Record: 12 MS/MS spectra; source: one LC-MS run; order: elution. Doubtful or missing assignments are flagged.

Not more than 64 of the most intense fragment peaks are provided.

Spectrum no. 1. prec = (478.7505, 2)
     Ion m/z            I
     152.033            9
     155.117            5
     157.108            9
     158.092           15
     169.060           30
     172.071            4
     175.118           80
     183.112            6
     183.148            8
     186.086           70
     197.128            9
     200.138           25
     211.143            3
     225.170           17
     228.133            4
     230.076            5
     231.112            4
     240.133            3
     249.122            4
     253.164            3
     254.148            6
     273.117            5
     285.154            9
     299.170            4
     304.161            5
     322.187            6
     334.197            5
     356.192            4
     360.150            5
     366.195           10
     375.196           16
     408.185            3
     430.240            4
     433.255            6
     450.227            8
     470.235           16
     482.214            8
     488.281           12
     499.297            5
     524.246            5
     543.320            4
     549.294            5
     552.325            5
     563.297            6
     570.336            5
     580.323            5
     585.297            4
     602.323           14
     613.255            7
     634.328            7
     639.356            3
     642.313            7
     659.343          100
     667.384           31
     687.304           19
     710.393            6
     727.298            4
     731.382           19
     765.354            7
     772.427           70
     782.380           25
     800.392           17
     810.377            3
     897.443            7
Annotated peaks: y1-18 at 157.11 | y1-17 at 158.09 | y1 at 175.12 | b2-17 at 253.16 | y2-17 at 273.12 | y3-17 at 360.15 | b3 at 433.26 | prec-17^2 at 470.24 | y4 at 524.25 | a4 at 552.33 | b4-17 at 563.30 | b4 at 580.32 | y5 at 687.30 | b6-17 at 765.35 | b6 at 782.38 | y6 at 800.39
First choice: RIYFSDR - 0.90
PTMs: none | Calculated monoisotopic mass: 955.4876 Da | Explained intensity: 27% | Backbone bonds with an ion: 5 of 6 | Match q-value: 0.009 | Precursor neutral mass: 955.486 Da

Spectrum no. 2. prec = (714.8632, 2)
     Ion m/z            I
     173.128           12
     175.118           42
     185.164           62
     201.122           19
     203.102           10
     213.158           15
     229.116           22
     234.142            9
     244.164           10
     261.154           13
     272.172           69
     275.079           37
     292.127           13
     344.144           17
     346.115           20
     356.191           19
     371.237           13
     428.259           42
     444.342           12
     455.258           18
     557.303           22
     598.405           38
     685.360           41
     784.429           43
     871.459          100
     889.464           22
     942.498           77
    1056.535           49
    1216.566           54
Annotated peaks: no assignments
First choice: none found
Precursor neutral mass: 1427.712 Da

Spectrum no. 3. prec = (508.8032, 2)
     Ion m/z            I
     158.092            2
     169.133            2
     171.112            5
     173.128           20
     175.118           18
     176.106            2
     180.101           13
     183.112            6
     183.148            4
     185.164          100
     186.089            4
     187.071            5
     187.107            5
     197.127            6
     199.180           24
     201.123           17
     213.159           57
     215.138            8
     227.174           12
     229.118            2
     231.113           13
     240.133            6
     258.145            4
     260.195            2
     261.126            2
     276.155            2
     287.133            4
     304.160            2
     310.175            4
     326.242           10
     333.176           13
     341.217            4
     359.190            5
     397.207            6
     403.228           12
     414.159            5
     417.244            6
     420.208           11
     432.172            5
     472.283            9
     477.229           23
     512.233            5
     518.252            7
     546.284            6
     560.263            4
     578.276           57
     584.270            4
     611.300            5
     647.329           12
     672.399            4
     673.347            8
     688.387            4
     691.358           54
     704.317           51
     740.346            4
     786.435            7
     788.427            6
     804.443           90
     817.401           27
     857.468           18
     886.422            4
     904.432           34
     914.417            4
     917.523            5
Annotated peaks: a2 at 185.16 | int GE at 187.07 | int LT-18 at 197.13 | int II-28 at 199.18 | b2 at 213.16 | int LT at 215.14 | int II at 227.17 | y2-18 at 258.15 | y2 at 276.16 | b3 at 326.24 | y3 at 333.18 | int LTGS at 359.19 | y4 at 420.21 | y5 at 477.23 | y6-18 at 560.26 | y6 at 578.28 | y7-18 at 673.35 | y7 at 691.36 | y8-18 at 786.44 | y8 at 804.44 | y9 at 917.52
First choice: VIILTGSGEK - 0.99
PTMs: none | Calculated monoisotopic mass: 1015.5914 Da | Explained intensity: 57% | Backbone bonds with an ion: 8 of 9 | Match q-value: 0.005 | Precursor neutral mass: 1015.592 Da

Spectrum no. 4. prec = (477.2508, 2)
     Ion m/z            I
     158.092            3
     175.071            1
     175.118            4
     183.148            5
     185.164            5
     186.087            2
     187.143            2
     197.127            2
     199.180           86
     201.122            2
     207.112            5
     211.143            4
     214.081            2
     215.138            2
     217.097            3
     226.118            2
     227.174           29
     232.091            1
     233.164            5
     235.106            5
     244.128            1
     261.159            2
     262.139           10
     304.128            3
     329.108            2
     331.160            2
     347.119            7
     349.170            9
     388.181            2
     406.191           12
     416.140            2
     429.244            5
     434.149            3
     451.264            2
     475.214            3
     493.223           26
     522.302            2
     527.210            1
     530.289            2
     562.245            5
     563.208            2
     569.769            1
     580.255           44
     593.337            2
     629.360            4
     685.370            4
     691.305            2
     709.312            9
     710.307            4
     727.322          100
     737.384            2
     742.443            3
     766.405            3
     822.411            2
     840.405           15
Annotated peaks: int SS at 175.07 | a2 at 199.18 | int FS-28 at 207.11 | int SSG-18 at 214.08 | int FS-18 at 217.10 | b2 at 227.17 | int SSG at 232.09 | int LF-28 at 233.16 | int FS at 235.11 | y2-18 at 244.13 | int LF at 261.16 | y2 at 262.14 | y3-18 at 331.16 | int SGSD at 347.12 | y3 at 349.17 | y4-18 at 388.18 | y4 at 406.19 | y5-18 at 475.21 | y5 at 493.22 | y6-18 at 562.25 | y6 at 580.26 | y7-18 at 709.31 | y7 at 727.32 | y8 at 840.41
First choice: LLFSSGSDK - 0.99
PTMs: none | Calculated monoisotopic mass: 952.4866 Da | Explained intensity: 82% | Backbone bonds with an ion: 7 of 8 | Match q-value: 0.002 | Precursor neutral mass: 952.487 Da

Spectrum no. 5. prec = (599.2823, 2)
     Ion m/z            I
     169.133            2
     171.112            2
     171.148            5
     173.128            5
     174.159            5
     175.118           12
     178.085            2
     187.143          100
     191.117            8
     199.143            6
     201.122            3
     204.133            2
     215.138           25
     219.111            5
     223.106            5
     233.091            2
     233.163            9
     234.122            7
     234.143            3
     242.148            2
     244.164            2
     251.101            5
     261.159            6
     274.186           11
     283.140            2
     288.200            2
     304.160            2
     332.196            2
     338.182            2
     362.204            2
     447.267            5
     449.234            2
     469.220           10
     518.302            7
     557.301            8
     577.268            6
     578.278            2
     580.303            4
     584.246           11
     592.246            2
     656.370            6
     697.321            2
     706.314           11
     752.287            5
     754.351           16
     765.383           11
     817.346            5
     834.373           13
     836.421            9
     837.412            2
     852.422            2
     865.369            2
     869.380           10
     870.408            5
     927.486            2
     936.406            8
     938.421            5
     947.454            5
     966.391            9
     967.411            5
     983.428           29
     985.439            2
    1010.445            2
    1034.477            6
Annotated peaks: y1 at 175.12 | a2 at 223.11 | b2-18 at 233.09 | b2 at 251.10 | y2 at 304.16 | y4 at 577.27 | y5 at 706.31 | y6-17 at 817.35 | y6 at 834.37 | y7 at 947.45 | y8 at 1034.48
First choice: YSIQEC(cam)IER - 0.98
PTMs: carbamidomethylation on C6 | Calculated monoisotopic mass: 1196.5496 Da | Explained intensity: 15% | Backbone bonds with an ion: 7 of 8 | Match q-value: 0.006 | Precursor neutral mass: 1196.550 Da

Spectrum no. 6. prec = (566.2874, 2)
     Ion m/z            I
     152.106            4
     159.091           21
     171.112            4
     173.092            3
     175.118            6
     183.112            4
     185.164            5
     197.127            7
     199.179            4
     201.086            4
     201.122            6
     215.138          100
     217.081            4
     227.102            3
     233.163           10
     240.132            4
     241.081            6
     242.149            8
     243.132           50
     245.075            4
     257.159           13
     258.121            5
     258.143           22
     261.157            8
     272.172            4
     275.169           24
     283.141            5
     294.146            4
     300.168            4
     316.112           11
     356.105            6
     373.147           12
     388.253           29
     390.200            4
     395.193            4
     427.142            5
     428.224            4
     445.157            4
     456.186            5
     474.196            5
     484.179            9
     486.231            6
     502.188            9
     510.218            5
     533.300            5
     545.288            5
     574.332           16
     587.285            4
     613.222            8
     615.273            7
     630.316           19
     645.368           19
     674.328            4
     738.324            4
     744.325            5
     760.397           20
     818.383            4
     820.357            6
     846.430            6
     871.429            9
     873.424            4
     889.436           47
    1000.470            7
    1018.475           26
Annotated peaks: no assignments
First choice: none found
Precursor neutral mass: 1130.560 Da

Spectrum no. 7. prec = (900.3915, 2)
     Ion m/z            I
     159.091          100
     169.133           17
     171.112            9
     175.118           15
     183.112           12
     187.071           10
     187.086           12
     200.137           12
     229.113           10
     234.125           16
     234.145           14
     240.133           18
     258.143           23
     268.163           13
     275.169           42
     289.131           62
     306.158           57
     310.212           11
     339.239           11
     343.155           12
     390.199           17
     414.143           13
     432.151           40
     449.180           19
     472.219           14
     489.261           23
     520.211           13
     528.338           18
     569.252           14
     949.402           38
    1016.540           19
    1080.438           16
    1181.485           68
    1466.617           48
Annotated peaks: W immonium at 159.09 | int AV at 171.11 | int DA at 187.07 | y2-17 at 258.14 | y2 at 275.17 | a2 at 306.16 | int VDQ at 343.16 | y3 at 390.20 | b3 at 449.18 | y4 at 489.26 | b4 at 520.21 | y8 at 949.40 | y9 at 1080.44 | y10 at 1181.49 | y13 at 1466.62
First choice: WFDAVTMDSEEVDQK - 0.99
PTMs: none | Calculated monoisotopic mass: 1798.7720 Da | Explained intensity: 59% | Backbone bonds with an ion: 9 of 14 | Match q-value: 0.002 | Precursor neutral mass: 1798.768 Da

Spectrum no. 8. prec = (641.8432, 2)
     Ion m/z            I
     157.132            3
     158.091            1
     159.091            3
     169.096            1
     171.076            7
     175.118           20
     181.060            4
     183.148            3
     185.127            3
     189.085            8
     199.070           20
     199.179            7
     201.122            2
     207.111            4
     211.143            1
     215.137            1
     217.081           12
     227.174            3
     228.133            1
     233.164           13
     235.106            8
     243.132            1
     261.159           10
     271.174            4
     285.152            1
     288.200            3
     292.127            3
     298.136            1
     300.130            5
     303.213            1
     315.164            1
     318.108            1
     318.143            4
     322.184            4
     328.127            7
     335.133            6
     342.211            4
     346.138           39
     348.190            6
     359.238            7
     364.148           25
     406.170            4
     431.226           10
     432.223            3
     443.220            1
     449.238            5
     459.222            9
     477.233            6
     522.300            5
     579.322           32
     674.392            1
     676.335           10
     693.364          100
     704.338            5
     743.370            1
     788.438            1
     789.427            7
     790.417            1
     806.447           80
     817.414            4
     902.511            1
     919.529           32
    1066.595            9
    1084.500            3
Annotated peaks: no assignments
First choice: unknown
Precursor neutral mass: 1281.672 Da

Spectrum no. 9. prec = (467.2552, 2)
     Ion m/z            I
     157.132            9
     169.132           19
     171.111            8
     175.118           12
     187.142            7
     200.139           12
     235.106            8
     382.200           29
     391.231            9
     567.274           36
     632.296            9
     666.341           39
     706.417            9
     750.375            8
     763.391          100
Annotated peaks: no assignments
First choice: not identified
Precursor neutral mass: 932.496 Da

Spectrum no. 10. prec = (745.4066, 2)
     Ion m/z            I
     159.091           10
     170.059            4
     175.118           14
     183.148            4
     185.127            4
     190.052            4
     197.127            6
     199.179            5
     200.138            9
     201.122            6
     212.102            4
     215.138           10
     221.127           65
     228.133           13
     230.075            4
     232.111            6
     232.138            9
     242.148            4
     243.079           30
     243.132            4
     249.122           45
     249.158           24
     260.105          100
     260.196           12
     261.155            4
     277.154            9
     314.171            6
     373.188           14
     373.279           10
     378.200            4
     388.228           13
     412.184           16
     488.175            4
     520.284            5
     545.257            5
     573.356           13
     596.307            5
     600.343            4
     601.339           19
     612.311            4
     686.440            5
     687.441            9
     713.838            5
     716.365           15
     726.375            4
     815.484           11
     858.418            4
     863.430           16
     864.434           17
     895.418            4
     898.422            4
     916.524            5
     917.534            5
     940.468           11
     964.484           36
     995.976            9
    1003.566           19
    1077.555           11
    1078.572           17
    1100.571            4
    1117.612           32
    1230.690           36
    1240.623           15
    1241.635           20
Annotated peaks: a2 at 232.11 | b2-17 at 243.08 | b2 at 260.11 | y2 at 260.20 | int EIA at 314.17 | b3 at 373.19 | y3 at 373.28 | y5 at 573.36 | y6 at 686.44 | y7 at 815.48 | y8 at 916.52 | y8 M+1 at 917.53 | y9 at 1003.57 | y10-17 at 1100.57 | y10 at 1117.61 | y11 at 1230.69
First choice: MQLNSTEIAELIK - 0.90
PTMs: none | Calculated monoisotopic mass: 1488.7858 Da | Explained intensity: 36% | Backbone bonds with an ion: 9 of 12 | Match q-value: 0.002 | Precursor neutral mass: 1488.799 Da
Another precursor seems to contribute: TFYLTFDNVGVGR (2+, m/z 744.88): y1 at 175.12 | y2 at 232.14 | b2 at 249.12 | y4 at 388.23 | b3 at 412.18 | y6 at 601.34 | y7 at 716.37 | y8 at 863.43 | y9 at 964.48 | y11 at 1240.62

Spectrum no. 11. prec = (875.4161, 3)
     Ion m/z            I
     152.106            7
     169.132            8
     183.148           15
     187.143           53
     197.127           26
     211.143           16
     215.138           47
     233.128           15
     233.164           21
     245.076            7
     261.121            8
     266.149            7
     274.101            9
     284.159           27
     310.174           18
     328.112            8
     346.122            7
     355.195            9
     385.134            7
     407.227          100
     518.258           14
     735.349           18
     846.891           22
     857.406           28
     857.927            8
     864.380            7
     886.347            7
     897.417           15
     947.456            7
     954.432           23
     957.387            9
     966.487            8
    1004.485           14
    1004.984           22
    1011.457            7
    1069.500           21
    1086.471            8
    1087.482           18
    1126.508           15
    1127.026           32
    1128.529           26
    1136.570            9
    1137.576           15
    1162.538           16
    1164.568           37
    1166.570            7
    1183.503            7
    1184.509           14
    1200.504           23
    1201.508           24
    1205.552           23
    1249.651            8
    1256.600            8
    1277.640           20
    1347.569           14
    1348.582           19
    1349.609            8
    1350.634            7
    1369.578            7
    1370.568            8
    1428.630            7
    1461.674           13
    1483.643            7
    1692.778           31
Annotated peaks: no assignments
First choice: not identified
Precursor neutral mass: 2623.226 Da

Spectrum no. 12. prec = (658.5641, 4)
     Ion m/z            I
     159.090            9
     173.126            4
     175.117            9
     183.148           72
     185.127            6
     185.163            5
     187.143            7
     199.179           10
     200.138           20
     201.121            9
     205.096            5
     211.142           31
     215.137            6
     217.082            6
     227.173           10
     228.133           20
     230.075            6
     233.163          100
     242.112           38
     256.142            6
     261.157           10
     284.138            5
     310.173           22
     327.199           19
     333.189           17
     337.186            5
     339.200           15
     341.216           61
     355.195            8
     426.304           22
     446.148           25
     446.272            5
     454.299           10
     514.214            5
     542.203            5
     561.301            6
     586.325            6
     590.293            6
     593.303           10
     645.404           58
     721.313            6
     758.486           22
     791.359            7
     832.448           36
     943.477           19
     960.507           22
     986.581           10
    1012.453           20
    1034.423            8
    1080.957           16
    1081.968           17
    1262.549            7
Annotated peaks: no assignments
First choice: no confident match
Precursor neutral mass: 2630.227 Da

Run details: Peptides were generated by digestion with trypsin. Note that the instrument was Q Exactive.